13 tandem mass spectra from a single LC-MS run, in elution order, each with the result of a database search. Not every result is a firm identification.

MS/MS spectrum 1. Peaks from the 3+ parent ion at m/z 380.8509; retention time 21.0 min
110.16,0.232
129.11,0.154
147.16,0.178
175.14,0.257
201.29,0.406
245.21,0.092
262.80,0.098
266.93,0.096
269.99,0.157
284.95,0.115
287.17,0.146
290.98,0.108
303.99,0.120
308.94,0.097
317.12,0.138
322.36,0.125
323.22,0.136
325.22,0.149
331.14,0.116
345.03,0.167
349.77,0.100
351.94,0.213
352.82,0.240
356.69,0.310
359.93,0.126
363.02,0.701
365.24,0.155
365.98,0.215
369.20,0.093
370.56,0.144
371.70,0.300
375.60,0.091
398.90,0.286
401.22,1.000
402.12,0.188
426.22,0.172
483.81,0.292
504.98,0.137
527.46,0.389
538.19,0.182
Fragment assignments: 303.99 -> y2 | 401.22 -> y3 | 201.29 -> y3^2 | 538.19 -> y4 | 269.99 -> y4^2 | 426.22 -> y6^2 | 527.46 -> y8^2 | 147.16 -> a2 | 175.14 -> y1 or b2 | 483.81 -> y7^2 or b8^2 | 110.16 -> imm H | 402.12 -> y3 13C
Sequences that fit:
1. SSDK[Carbamidomethyl]QHPER - likely
Neutral mass: 1139.531 Da

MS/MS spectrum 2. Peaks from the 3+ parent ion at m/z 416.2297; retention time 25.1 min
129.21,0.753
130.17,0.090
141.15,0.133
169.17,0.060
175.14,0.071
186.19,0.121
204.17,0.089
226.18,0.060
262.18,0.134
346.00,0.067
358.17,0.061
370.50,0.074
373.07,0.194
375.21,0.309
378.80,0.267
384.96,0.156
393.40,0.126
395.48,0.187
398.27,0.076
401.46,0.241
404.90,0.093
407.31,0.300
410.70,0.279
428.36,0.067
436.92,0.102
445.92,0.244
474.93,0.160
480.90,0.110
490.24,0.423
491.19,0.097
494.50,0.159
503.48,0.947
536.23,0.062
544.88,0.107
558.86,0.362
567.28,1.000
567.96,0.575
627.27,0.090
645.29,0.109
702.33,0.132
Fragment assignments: 175.14 -> y1 | 262.18 -> y2 | 375.21 -> y3 | 490.24 -> y4 | 226.18 -> y5^3 | 395.48 -> y6^2 | 445.92 -> y7^2 | 503.48 -> y8^2 | 567.28 -> y9^2 | 436.92 -> b7^2 or y7-18^2 | 491.19 -> y4 13C
Sequences that fit:
1. IKDTNK[Carbamidomethyl]DISR - likely
Neutral mass: 1245.667 Da

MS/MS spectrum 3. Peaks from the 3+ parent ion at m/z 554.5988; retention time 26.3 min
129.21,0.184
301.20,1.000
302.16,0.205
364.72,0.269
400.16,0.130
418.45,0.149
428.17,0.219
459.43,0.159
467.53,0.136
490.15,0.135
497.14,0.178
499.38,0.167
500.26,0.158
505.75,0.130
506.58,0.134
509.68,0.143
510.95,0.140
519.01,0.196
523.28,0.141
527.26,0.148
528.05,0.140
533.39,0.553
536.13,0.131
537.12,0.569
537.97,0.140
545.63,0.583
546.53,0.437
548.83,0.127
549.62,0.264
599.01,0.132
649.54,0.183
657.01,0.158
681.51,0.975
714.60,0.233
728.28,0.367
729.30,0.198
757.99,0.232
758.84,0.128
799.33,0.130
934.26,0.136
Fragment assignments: 301.20 -> y3 | 728.28 -> y7 | 364.72 -> y7^2 | 799.33 -> y8 | 400.16 -> y8^2 | 657.01 -> y13^2 | 714.60 -> y14^2 | 757.99 -> y15^2 | 934.26 -> b9 | 681.51 -> b13^2 | 527.26 -> y5-17 | 548.83 -> prec-18^3 | 729.30 -> y7 13C
Sequences that fit:
1. M[Oxidation]SN[Deamidated]GNDKVAPSKDPGK - likely
2. M[Oxidation]SNGN[Deamidated]DKVAPSKDPGK - unlikely
The fragments leave the site open.
Neutral mass: 1660.775 Da

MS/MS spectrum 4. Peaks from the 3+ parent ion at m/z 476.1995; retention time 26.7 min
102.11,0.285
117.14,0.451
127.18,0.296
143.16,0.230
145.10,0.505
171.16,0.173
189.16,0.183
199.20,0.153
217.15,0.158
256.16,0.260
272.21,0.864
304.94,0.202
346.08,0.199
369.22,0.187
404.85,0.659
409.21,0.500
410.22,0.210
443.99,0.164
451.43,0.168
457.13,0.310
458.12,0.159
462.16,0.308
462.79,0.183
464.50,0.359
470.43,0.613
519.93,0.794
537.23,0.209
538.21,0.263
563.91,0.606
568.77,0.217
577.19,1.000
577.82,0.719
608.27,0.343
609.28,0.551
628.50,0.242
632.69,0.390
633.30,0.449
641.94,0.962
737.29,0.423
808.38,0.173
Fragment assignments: 272.21 -> y2 | 409.21 -> y3 | 538.21 -> y4 | 609.28 -> y5 | 737.29 -> y6 | 369.22 -> y6^2 | 808.38 -> y7 | 404.85 -> y7^2 | 462.16 -> y8^2 | 519.93 -> y9^2 | 577.19 -> y10^2 | 641.94 -> y11^2 | 457.13 -> y12^3 | 145.10 -> b2 | 346.08 -> b7^2 | 256.16 -> b3-18 | 117.14 -> a2 | 470.43 -> prec-18^3
Sequences that fit:
1. GSEDDDAQAQ[Deamidated]HPR - possible
2. GSEDDDAQ[Deamidated]AQHPR - possible
The fragments leave the site open.
Neutral mass: 1425.577 Da

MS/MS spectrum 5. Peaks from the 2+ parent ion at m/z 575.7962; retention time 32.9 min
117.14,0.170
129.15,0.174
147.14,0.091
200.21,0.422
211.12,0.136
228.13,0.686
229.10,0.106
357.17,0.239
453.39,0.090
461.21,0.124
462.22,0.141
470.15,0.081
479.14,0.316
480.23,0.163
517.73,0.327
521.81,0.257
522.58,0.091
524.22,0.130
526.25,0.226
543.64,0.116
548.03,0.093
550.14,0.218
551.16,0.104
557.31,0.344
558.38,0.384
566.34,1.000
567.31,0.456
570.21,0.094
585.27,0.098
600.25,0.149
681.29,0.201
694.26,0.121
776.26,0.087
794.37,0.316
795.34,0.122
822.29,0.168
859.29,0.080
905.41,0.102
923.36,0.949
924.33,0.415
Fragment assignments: 147.14 -> y1 | 566.34 -> y5 | 681.29 -> y6 | 794.37 -> y7 | 923.36 -> y8 | 462.22 -> y8^2 | 526.25 -> y9^2 | 228.13 -> b2 | 357.17 -> b3 | 470.15 -> b4 | 585.27 -> b5 | 129.15 -> y1-18 | 905.41 -> y8-18 | 211.12 -> b2-17 | 200.21 -> a2 | 453.39 -> y8-18^2 or b4-17 | 795.34 -> y7 13C | 924.33 -> y8 13C
Sequences that fit:
1. VQELDPAGH[Carbamidomethyl]K - likely
Neutral mass: 1149.578 Da

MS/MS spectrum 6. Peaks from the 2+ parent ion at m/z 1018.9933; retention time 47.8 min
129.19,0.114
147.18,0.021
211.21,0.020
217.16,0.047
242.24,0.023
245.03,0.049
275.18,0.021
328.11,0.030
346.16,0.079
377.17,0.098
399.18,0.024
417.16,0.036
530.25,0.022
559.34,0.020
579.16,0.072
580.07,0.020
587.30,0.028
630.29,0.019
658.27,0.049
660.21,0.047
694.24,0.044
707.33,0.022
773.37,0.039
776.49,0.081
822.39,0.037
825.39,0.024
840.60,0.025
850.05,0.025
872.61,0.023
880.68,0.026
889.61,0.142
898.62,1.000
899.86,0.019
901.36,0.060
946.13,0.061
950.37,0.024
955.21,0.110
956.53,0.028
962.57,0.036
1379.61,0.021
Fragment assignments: 147.18 -> y1 | 377.17 -> y3 | 579.16 -> y5 | 694.24 -> y6 | 822.39 -> y7 | 950.37 -> y8 | 1379.61 -> y13 | 776.49 -> y15^2 | 850.05 -> y16^2 | 898.62 -> y17^2 | 955.21 -> y18^2 | 242.24 -> b2 | 587.30 -> b5 | 658.27 -> b6 | 901.36 -> b9 | 773.37 -> b15^2 | 129.19 -> y1-18 | 889.61 -> y17-18^2 | 559.34 -> a5 | 630.29 -> a6 | 580.07 -> y5 13C
Sequences that fit:
1. KLPFTAGAN[Deamidated]GEQKDSDTEK - probable
Cleavages seen: 14 of 18
Neutral mass: 2035.972 Da

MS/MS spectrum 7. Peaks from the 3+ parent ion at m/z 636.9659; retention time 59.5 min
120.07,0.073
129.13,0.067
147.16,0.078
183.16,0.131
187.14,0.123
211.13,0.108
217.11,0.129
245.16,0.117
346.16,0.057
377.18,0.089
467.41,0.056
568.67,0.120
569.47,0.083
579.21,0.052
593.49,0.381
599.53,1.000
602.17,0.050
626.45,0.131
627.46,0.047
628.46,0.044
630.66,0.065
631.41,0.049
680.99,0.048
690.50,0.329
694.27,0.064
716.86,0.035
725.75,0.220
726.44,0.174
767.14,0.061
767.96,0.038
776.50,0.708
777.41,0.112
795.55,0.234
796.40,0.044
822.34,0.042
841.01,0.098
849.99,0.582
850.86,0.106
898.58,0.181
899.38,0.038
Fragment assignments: 147.16 -> y1 | 377.18 -> y3 | 579.21 -> y5 | 694.27 -> y6 | 822.34 -> y7 | 568.67 -> y10^2 | 626.45 -> y11^2 | 690.50 -> y13^2 | 725.75 -> y14^2 | 776.50 -> y15^2 | 849.99 -> y16^2 | 898.58 -> y17^2 | 211.13 -> b2 | 129.13 -> y1-18 | 716.86 -> y14-18^2 | 841.01 -> y16-18^2 | 593.49 -> y17-18^3 | 183.16 -> a2 | 599.53 -> y17^3 or b12-18^2 | 120.07 -> imm F
Sequences that fit:
1. LPFTAGAN[Deamidated]GEQKDSDTEK - probable
Cleavages seen: 12 of 17
Neutral mass: 1907.876 Da

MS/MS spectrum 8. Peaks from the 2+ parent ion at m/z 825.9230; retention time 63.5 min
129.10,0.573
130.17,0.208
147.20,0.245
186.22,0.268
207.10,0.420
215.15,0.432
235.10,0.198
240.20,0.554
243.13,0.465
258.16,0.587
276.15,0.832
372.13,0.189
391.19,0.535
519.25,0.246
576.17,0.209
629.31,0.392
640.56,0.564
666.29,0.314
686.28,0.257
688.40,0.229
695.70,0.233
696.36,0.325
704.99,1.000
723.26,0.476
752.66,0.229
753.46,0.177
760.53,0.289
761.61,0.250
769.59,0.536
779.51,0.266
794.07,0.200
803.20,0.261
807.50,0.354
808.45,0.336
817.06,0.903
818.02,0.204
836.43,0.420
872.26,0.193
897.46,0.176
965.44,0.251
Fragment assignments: 147.20 -> y1 | 276.15 -> y2 | 391.19 -> y3 | 519.25 -> y4 | 666.29 -> y5 | 779.51 -> y6 | 965.44 -> y7 | 640.56 -> y9^2 | 704.99 -> y10^2 | 769.59 -> y11^2 | 243.13 -> b2 | 372.13 -> b3 | 686.28 -> b5 | 872.26 -> b6 | 688.40 -> b10^2 | 129.10 -> y1-18 | 760.53 -> y11-18^2 | 215.15 -> a2 | 817.06 -> prec-18^2
Sequences that fit:
1. LEEK[Carbamidomethyl]EWLFKDEK - possible
2. LEEKE[Carbamidomethyl]WLFKDEK - unlikely
The fragments leave the site open.
Neutral mass: 1649.831 Da

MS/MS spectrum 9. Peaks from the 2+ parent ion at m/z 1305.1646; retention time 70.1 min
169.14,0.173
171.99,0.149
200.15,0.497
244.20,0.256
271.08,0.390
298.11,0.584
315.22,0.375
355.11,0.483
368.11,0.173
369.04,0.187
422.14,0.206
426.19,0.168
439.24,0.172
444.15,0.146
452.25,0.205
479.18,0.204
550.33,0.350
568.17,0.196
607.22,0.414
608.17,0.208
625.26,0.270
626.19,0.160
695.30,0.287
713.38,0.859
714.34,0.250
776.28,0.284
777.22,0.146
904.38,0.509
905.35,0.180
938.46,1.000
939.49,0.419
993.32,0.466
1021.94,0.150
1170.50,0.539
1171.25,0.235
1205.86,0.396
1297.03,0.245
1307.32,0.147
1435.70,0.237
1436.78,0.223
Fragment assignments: 244.20 -> y2 | 315.22 -> y3 | 444.15 -> y4 | 713.38 -> y7 | 938.46 -> y9 | 1435.70 -> y14 | 993.32 -> y20^2 | 1170.50 -> y24^2 | 1205.86 -> y25^2 | 200.15 -> b2 | 271.08 -> b3 | 368.11 -> b4 | 439.24 -> b5 | 568.17 -> b6 | 625.26 -> b7 | 426.19 -> y4-18 | 695.30 -> y7-18 | 422.14 -> b5-17 | 550.33 -> b6-18 | 607.22 -> b7-18 | 171.99 -> a2 | 608.17 -> b7-18 13C | 714.34 -> y7 13C | 939.49 -> y9 13C | 1436.78 -> y14 13C
Sequences that fit:
1. [Carbamidomethyl]-AAAPAEGPPGGIQPEAAEPKPTAEAPK - unlikely
Neutral mass: 2608.315 Da

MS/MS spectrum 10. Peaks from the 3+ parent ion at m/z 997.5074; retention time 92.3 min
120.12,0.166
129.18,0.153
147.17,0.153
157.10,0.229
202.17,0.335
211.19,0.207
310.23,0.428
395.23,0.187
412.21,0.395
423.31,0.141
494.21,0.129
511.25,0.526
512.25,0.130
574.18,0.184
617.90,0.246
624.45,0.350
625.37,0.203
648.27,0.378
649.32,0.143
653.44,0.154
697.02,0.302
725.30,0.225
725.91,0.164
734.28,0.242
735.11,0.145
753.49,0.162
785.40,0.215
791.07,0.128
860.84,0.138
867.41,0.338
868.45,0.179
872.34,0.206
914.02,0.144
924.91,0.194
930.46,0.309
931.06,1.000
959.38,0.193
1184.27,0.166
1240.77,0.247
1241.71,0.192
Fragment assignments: 147.17 -> y1 | 648.27 -> y7 | 785.40 -> y8 | 872.34 -> y9 | 959.38 -> y10 | 617.90 -> y13^2 | 653.44 -> y14^2 | 697.02 -> y15^2 | 753.49 -> y16^2 | 914.02 -> y19^2 | 1184.27 -> y24^2 | 1240.77 -> y25^2 | 930.46 -> y28^3 | 202.17 -> b2 | 412.21 -> b4 | 511.25 -> b5 | 624.45 -> b6 | 867.41 -> b8 | 791.07 -> b15-18^2 | 574.18 -> y6-17 or y12^2 | 120.12 -> imm F | 512.25 -> b5 13C | 649.32 -> y7 13C | 868.45 -> b8 13C
Sequences that fit:
1. [Carbamidomethyl]-GSPLVLKDPSLFSSLSASSTSSHGSSAAQK - likely
Neutral mass: 2989.500 Da

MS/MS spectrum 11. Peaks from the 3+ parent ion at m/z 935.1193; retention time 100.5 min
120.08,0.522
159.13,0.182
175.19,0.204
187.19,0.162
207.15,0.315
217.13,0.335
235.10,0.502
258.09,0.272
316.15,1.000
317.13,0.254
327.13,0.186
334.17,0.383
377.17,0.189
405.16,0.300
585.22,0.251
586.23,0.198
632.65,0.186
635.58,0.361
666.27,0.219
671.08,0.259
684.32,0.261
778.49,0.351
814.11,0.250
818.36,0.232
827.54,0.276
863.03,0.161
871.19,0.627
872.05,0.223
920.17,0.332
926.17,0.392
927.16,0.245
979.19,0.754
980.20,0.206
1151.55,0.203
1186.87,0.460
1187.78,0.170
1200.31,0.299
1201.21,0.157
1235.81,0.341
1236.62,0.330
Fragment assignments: 175.19 -> y1 | 666.27 -> y5 | 684.32 -> y11^2 | 827.54 -> y14^2 | 863.03 -> y15^2 | 920.17 -> y16^2 | 1200.31 -> y22^2 | 1235.81 -> y23^2 | 235.10 -> b2 | 334.17 -> b3 | 405.16 -> b4 | 671.08 -> y12-98^2 | 778.49 -> y14-98^2 | 814.11 -> y15-98^2 | 871.19 -> y16-98^2 | 979.19 -> y18-98^2 | 1151.55 -> y22-98^2 | 1186.87 -> y23-98^2 | 217.13 -> b2-18 | 316.15 -> b3-18 | 207.15 -> a2 | 377.17 -> a4 | 635.58 -> y11-98^2 or y10^2 | 120.08 -> imm F
Sequences that fit:
1. FSVASSGLSENASQAPARPLS[Phospho]TNLYR - likely
Neutral mass: 2802.336 Da

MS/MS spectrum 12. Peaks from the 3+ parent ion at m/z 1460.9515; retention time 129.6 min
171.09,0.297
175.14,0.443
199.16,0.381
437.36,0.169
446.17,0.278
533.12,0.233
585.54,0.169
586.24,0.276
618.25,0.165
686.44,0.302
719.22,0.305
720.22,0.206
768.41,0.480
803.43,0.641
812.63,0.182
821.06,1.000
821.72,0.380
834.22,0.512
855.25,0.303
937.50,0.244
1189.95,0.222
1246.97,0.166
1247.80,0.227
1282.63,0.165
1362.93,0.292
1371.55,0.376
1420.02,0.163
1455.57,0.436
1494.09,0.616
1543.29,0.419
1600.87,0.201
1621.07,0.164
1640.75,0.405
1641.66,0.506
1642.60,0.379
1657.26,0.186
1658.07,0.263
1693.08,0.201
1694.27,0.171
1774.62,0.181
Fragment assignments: 175.14 -> y1 | 437.36 -> y3 | 768.41 -> y6 | 855.25 -> y7 | 1371.55 -> y12 | 686.44 -> y12^2 | 1640.75 -> y15 | 821.06 -> y15^2 | 1189.95 -> y22^2 | 1246.97 -> y23^2 | 1282.63 -> y24^2 | 1362.93 -> y25^2 | 1494.09 -> y27^2 | 1543.29 -> y28^2 | 1657.26 -> y30^2 | 1693.08 -> y31^2 | 1774.62 -> y32^2 | 199.16 -> b2 | 446.17 -> b4 | 533.12 -> b5 | 719.22 -> b7 | 834.22 -> b8 | 586.24 -> b6-18 | 171.09 -> a2 | 1420.02 -> y26^2 or b26^2 | 1641.66 -> y15 13C
Sequences that fit:
1. TPSC[Carbamidomethyl]SADDYADLVFDC[Carbamidomethyl]ADSQ[Deamidated]HSTPVPTAPTSAC[Carbamidomethyl]SPSFFDR - likely
Neutral mass: 4379.833 Da

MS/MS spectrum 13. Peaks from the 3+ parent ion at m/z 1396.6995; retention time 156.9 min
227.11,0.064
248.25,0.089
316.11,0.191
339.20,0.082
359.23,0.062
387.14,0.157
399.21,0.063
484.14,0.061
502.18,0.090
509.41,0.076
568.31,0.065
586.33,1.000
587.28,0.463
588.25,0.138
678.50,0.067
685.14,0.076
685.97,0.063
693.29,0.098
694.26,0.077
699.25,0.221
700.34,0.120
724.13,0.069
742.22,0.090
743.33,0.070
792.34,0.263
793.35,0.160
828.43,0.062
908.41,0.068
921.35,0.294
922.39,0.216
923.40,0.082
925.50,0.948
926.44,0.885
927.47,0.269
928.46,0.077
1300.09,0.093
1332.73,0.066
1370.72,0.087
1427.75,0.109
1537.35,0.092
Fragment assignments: 248.25 -> y2 | 586.33 -> y5 | 699.25 -> y6 | 828.43 -> y7 | 925.50 -> y8 | 693.29 -> b7 | 792.34 -> b8 | 921.35 -> b9 | 359.23 -> y3-17 | 568.31 -> y5-18 | 908.41 -> y8-17 | 587.28 -> y5 13C | 700.34 -> y6 13C | 793.35 -> b8 13C | 922.39 -> b9 13C
Sequences that fit:
1. GLSHLGQVEPVPW[Dioxidation]ADAFAGPEDDLDLGPFSLPELPLQTK - unlikely
Neutral mass: 4187.077 Da

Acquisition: Protease used: trypsin. Precursor fragmentation: HCD. Low-resolution MS/MS; allow 0.5 m/z on fragment masses.